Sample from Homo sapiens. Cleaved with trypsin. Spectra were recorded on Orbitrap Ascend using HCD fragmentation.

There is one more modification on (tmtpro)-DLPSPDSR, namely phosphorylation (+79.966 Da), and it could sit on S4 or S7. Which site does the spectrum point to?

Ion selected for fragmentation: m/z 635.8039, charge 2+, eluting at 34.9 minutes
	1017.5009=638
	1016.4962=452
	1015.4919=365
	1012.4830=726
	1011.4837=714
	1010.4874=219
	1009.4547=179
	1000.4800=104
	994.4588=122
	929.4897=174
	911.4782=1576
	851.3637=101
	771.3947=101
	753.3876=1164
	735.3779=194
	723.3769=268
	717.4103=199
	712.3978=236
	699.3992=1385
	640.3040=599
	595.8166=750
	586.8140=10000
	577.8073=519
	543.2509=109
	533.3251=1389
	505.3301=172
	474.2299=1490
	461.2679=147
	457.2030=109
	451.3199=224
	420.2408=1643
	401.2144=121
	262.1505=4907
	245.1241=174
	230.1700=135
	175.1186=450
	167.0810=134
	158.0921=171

y2 at 262.1505, y4 at 474.2299 and b6 at 1009.4547: consistent with S4, not with S7. The site is S4, and the peptide is written (tmtpro)-DLPS(ph)PDSR.

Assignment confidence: near certain
Assigned peaks:
| m/z | ion |
|---|---|
| 158.0921 | y1-17 |
| 175.1186 | y1 |
| 245.1241 | y2-17 |
| 262.1505 | y2 |
| 420.2408 | b1 |
| 457.2030 | y4-17 |
| 474.2299 | y4 |
| 505.3301 | a2 |
| 533.3251 | b2 |
| 543.2509 | y5-98 |
| 586.8140 | prec-98^2 |
| 640.3040 | y6-98 |
| 699.3992 | b4-98 |
| 753.3876 | y7-98 |
| 851.3637 | y7 |
| 911.4782 | b6-98 |
| 1009.4547 | b6 |